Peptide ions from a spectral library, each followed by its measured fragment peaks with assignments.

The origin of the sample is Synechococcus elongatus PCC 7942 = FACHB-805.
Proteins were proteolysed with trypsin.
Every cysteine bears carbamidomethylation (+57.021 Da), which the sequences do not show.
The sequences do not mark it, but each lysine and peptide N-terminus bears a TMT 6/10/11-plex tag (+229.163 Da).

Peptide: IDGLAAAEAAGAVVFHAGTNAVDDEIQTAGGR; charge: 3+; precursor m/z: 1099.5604
mz 1958.942 abund 115
mz 1859.874 abund 178 "y18 13C"
mz 1858.875 abund 118 "y18"
mz 1711.801 abund 184 "y17"
mz 1634.842 abund 185
mz 1586.887 abund 105
mz 1574.742 abund 427 "y16"
mz 1504.707 abund 467 "y15 13C"
mz 1503.703 abund 415 "y15"
mz 1446.685 abund 104 "y14"
mz 1439.818 abund 136 "b14 13C"
mz 1438.815 abund 128 "b14"
mz 1422.760 abund 498
mz 1345.634 abund 105 "y13"
mz 1340.750 abund 213 "b13 13C"
mz 1339.747 abund 172 "b13"
mz 1240.674 abund 274 "b12"
mz 1232.596 abund 107 "y12 13C"
mz 1231.588 abund 95 "y12"
mz 1210.681 abund 108
mz 1169.639 abund 158 "b11"
mz 1161.559 abund 109 "y11 13C"
mz 1160.553 abund 107 "y11"
mz 1112.616 abund 149 "b10"
mz 1068.083 abund 789
mz 1061.483 abund 120 "y10"
mz 1041.579 abund 205 "b9"
mz 970.541 abund 270 "b8"
mz 946.458 abund 304 "y9"
mz 925.484 abund 107
mz 841.501 abund 248 "b7"
mz 831.433 abund 304 "y8"
mz 770.461 abund 333 "b6"
mz 713.403 abund 505
mz 702.391 abund 100 "y7"
mz 699.424 abund 307 "b5"
mz 628.388 abund 199 "b4"
mz 620.839 abund 164
mz 593.314 abund 114
mz 585.323 abund 361
mz 556.811 abund 305
mz 544.366 abund 139
mz 521.293 abund 427
mz 515.303 abund 109 "b3"
mz 501.323 abund 262
mz 485.774 abund 427
mz 458.281 abund 292 "b2"
mz 421.253 abund 315
mz 400.276 abund 231
mz 385.734 abund 165
mz 376.276 abund 445
mz 372.281 abund 133
mz 345.197 abund 133
mz 343.254 abund 192 "b1"
mz 285.135 abund 166 "internal FH"
mz 248.181 abund 498
mz 230.171 abund 970 "intact tag"
mz 211.631 abund 323
mz 209.103 abund 160 "internal HA"
mz 201.087 abund 114 "internal AE"
mz 175.119 abund 469 "y1"
mz 136.076 abund 243
mz 120.081 abund 214 "Imm-F"
mz 110.072 abund 999 "Imm-H"
Estimated confidence: secure, 99%

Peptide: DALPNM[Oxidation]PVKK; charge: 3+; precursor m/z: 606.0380
mz 1443.868 abund 57
mz 1223.791 abund 51 "y7-CH4SO"
mz 1069.668 abund 100
mz 1068.678 abund 33
mz 1066.666 abund 47
mz 929.657 abund 104 "y4"
mz 831.495 abund 43
mz 823.452 abund 30 "b6-CH4SO"
mz 799.494 abund 281
mz 797.991 abund 163
mz 797.489 abund 76
mz 775.539 abund 55
mz 761.974 abund 38
mz 740.414 abund 98 "b5"
mz 733.535 abund 48 "y2"
mz 712.420 abund 57 "a5"
mz 697.927 abund 32
mz 688.918 abund 33
mz 668.942 abund 55
mz 644.398 abund 32 "y7²⁺"
mz 612.398 abund 282 "y7-CH4SO²⁺"
mz 601.031 abund 59
mz 589.835 abund 54
mz 589.585 abund 82
mz 588.304 abund 58
mz 584.705 abund 999 "prec-CH4SO³⁺"
mz 584.370 abund 99
mz 579.031 abund 46
mz 573.849 abund 58
mz 561.027 abund 89
mz 544.334 abund 40
mz 529.319 abund 400 "b3"
mz 506.850 abund 57
mz 506.363 abund 101
mz 501.323 abund 94 "a3"
mz 491.350 abund 300
mz 491.324 abund 83
mz 491.304 abund 47 "y9³⁺"
mz 473.354 abund 46
mz 473.317 abund 74
mz 465.331 abund 157 "y4²⁺"
mz 464.324 abund 151
mz 448.347 abund 37
mz 416.235 abund 267 "b2"
mz 388.240 abund 59 "a2"
mz 376.276 abund 121 "y1"
mz 359.176 abund 67
mz 345.197 abund 156 "b1"
mz 343.292 abund 57
mz 316.171 abund 98
mz 301.244 abund 31
mz 273.213 abund 68
mz 263.192 abund 114
mz 248.181 abund 966
mz 247.197 abund 85
mz 245.181 abund 108
mz 244.150 abund 42
mz 242.134 abund 147
mz 232.186 abund 32
mz 230.170 abund 955 "intact tag"
mz 212.103 abund 40
mz 178.103 abund 38
mz 175.119 abund 66
mz 173.150 abund 67
Estimated confidence: secure, 99%

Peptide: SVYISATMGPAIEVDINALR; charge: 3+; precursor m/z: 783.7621
mz 1267.703 abund 315 "y12"
mz 1210.681 abund 360 "y11"
mz 1139.598 abund 272 "b9"
mz 1113.628 abund 165 "y10"
mz 1064.570 abund 96 "b8-H2O"
mz 1042.591 abund 383 "y9"
mz 951.536 abund 382 "b7"
mz 933.525 abund 366 "b7-H2O"
mz 929.506 abund 688 "y8"
mz 923.536 abund 121 "a7"
mz 911.495 abund 88 "y8-H2O"
mz 907.505 abund 80
mz 850.488 abund 375 "b6"
mz 832.477 abund 191 "b6-H2O"
mz 800.463 abund 435 "y7"
mz 779.450 abund 487 "b5"
mz 761.440 abund 277 "b5-H2O"
mz 737.476 abund 121
mz 701.395 abund 306 "y6"
mz 692.419 abund 629 "b4"
mz 664.423 abund 111 "a4"
mz 586.368 abund 612 "y5"
mz 579.335 abund 999 "b3"
mz 574.414 abund 109
mz 551.339 abund 117 "a3"
mz 476.272 abund 96
mz 475.345 abund 118
mz 473.283 abund 120 "y4"
mz 467.266 abund 97
mz 416.742 abund 95
mz 416.271 abund 400 "b2"
mz 411.224 abund 137 "internal PAIE"
mz 388.276 abund 93 "a2"
mz 381.224 abund 196
mz 376.276 abund 337
mz 359.240 abund 106 "y3"
mz 343.254 abund 118
mz 317.203 abund 201 "b1"
mz 311.208 abund 84
mz 299.172 abund 85 "internal INA"
mz 288.203 abund 84 "y2"
mz 282.182 abund 98 "internal PAI"
mz 275.176 abund 190
mz 248.181 abund 490
mz 243.134 abund 118 "internal IE"
mz 242.114 abund 129
mz 230.171 abund 759 "intact tag"
mz 226.119 abund 306 "internal GPA"
mz 215.139 abund 117 "internal IE-CO"
mz 213.087 abund 74
mz 201.124 abund 120 "internal IS"
mz 197.129 abund 87
mz 183.113 abund 83 "internal IS-H2O"
mz 175.119 abund 632 "y1"
mz 169.097 abund 467 "internal PA"
mz 162.092 abund 92
mz 159.092 abund 161
mz 158.093 abund 147 "y1-NH3"
mz 157.134 abund 100
mz 155.082 abund 344 "internal GP"
mz 141.102 abund 289 "internal PA-CO"
mz 136.076 abund 430 "Imm-Y"
mz 120.081 abund 535
mz 110.072 abund 507
Estimated confidence: secure, 99%

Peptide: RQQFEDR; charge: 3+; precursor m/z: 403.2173
mz 694.317 abund 43 "y5"
mz 677.288 abund 41 "y5-NH3"
mz 651.359 abund 39
mz 650.416 abund 999
mz 650.364 abund 46
mz 648.411 abund 269
mz 647.410 abund 254
mz 633.391 abund 43
mz 632.390 abund 42
mz 625.361 abund 58 "b3-NH3"
mz 575.371 abund 123
mz 566.257 abund 93 "y4"
mz 527.262 abund 78
mz 526.274 abund 75
mz 517.268 abund 108 "b6²⁺"
mz 514.331 abund 64 "b2"
mz 501.323 abund 37
mz 497.303 abund 94 "b2-NH3"
mz 496.298 abund 38
mz 481.275 abund 53
mz 459.754 abund 65 "b5²⁺"
mz 447.313 abund 228
mz 447.277 abund 80
mz 445.757 abund 63
mz 429.266 abund 58
mz 419.188 abund 170 "y3"
mz 401.178 abund 92 "y3-H2O"
mz 386.271 abund 63 "b1"
mz 381.913 abund 115
mz 381.235 abund 96
mz 376.275 abund 109
mz 373.267 abund 34
mz 369.244 abund 102
mz 358.229 abund 207
mz 355.694 abund 33
mz 344.249 abund 58
mz 330.234 abund 94
mz 321.698 abund 40 "b3²⁺"
mz 307.701 abund 38
mz 290.146 abund 172 "y2"
mz 273.120 abund 55 "y2-NH3"
mz 257.669 abund 44 "b2²⁺"
mz 248.181 abund 692
mz 247.197 abund 99
mz 247.177 abund 485
mz 245.181 abund 34
mz 231.113 abund 53
mz 230.170 abund 752 "intact tag"
mz 212.884 abund 51
mz 212.877 abund 75
mz 212.856 abund 60
mz 193.640 abund 36 "b1²⁺"
mz 188.160 abund 38
mz 186.153 abund 89
mz 185.081 abund 37
mz 175.119 abund 518 "y1"
mz 173.150 abund 146
mz 158.093 abund 111 "y1-NH3"
mz 134.076 abund 45
mz 120.081 abund 187 "Imm-F"
mz 116.071 abund 91
mz 115.087 abund 45
mz 112.087 abund 111 "Imm-R-NH3"
mz 110.072 abund 44
Estimated confidence: secure, 99%